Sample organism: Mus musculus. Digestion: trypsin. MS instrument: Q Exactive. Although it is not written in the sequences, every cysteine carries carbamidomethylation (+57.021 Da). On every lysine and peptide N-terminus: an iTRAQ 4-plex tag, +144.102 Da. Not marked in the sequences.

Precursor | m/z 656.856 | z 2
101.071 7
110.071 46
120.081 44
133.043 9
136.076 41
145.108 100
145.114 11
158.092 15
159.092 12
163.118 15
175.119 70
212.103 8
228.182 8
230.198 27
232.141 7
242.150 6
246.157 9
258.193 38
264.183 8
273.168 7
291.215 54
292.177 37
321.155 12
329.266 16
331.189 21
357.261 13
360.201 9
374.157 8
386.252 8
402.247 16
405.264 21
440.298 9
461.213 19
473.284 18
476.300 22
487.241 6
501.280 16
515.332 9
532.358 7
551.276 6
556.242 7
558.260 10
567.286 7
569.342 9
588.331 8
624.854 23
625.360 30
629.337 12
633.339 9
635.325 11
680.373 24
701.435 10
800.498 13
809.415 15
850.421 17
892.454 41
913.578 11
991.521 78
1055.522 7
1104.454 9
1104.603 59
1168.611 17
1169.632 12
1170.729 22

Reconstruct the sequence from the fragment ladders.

The precursor at m/z 656.856, charge 2+, has a neutral mass of 1311.697 Da.

y series | from C-terminus | start H2O + H+ (19.018):
y1 175.119: +156.101 = R
y ion 567.286: +392.167 = a stretch of undetermined residues
y ion 680.373: +113.087 = L/I
y ion 809.415: +129.042 = E
y ion 1055.522: +246.107 = a gap that may be M(+15.99) + V (this step gives no order)
Subtract the last y ion from the whole peptide (MH+): 257.18 = L/I with the terminal +144.10

b series | from N-terminus | start H+ (1.007):
b1 258.193: +257.186 = L/I with the terminal +144.10
b2 357.261: +99.068 = V
b4 633.339: +276.078 = a gap that may be E + M(+15.99) (this step gives no order)

Across the two ladders, b 357.261 to the complement of y 809.415: 147.04 = M(+15.99)

Partial sequence: LVM(ox)EL[392.167 Da]R. I and L are not distinguished.

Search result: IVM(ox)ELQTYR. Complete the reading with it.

QTY weighs 392.170, for the gap of 392.167.
Total: 1311.698 Da calculated, 1311.697 Da from the precursor.

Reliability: almost certain, 99%
Fragment assignments: 175.119 y1, 567.286 y4, 680.373 y5, 809.415 y6, 1055.522 y8, 258.193 b1, 357.261 b2, 633.339 b4, 158.092 y1-NH3, 321.155 y2-NH3, 892.454 y7-CH4SO, 991.521 y8-CH4SO, 440.298 b3-CH4SO, 569.342 b4-CH4SO, 230.198 a1, 329.266 a2, 476.300 a3, 624.854 precursor-CH4SO++, 101.071 Q immonium, 136.076 Y immonium, 145.108 whole tag, 625.360 precursor-CH4SO++ 13C